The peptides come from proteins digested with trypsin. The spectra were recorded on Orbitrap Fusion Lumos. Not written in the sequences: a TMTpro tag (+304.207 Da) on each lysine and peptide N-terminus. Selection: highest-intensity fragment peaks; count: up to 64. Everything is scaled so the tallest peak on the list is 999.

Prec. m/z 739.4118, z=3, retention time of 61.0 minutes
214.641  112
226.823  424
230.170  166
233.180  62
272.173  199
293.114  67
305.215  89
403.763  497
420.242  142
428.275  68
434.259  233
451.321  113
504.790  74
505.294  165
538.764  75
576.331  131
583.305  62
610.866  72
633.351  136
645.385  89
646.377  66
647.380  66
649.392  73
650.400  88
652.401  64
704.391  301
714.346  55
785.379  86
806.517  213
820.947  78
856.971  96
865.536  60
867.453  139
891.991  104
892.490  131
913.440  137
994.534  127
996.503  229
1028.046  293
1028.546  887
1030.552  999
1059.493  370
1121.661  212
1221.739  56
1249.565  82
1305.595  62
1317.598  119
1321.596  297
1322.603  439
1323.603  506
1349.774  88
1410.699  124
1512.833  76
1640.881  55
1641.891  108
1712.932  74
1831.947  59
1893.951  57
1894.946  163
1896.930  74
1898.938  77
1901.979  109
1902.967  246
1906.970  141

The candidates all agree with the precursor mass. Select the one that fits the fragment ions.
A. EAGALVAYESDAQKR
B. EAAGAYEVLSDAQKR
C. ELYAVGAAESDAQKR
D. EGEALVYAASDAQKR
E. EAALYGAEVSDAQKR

B
Matches (b and y ions) = 8 for A, 18 for B, 6 for C, 6 for D and 10 for E.

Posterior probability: 99%
Peak identities:
y4: 806.517
y4^2: 403.763
y6^2 +SD: 504.790
y7 +L: 1121.661
y8^2 +V: 610.866
y9 +E: 1349.774
y10 +Y: 1512.833
y12 +GA: 1640.881
y12^2: 820.947
y14^2 +AA: 891.991
b1 +E: 434.259
b2 +A: 505.294
b3 +A: 576.331
b4 +G: 633.351
b5 +A: 704.391
b6 +Y: 867.453
b7 +E: 996.503
b11: 1410.699
intact tag: 305.215
y14^2 iso1: 892.490
y12 iso1: 1641.891